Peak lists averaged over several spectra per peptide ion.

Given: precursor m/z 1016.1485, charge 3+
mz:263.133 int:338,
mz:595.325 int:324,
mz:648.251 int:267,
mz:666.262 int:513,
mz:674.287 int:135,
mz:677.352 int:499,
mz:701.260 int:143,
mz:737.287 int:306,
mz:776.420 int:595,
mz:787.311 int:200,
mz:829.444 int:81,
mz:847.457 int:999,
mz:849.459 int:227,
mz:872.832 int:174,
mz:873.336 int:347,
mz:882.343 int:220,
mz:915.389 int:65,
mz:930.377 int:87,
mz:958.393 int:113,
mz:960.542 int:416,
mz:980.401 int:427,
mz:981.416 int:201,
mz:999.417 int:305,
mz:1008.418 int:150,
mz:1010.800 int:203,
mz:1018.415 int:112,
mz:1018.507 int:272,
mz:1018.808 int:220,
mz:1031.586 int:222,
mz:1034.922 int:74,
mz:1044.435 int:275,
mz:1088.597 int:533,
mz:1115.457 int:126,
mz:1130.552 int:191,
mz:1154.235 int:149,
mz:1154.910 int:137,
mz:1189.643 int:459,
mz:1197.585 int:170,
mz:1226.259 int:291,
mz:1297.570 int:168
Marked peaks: 595.325 (y12++), 648.251 (b6-H2O), 666.262 (b6), 677.352 (y6), 776.420 (y7), 829.444 (y8-H2O), 847.457 (y8), 882.343 (b8-H2O), 960.542 (y9), 981.416 (b9-H2O), 999.417 (b9), 1088.597 (y11), 1189.643 (y12)
First choice: ESQGTYSFVDDQNTDGITGAIAVC(cam)LSGLK
How sure: 90%
Other candidates: -
Modifications: carbamidomethylation on C24 | Formula: C129H204N34O49S | Monoisotopic mass: 3045.4237 Da | Share of listed intensity explained: 50% | Backbone bonds with an ion: 8 of 28

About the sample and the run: The sample analysed here came from Zea mays. Fragment ions were generated by CID.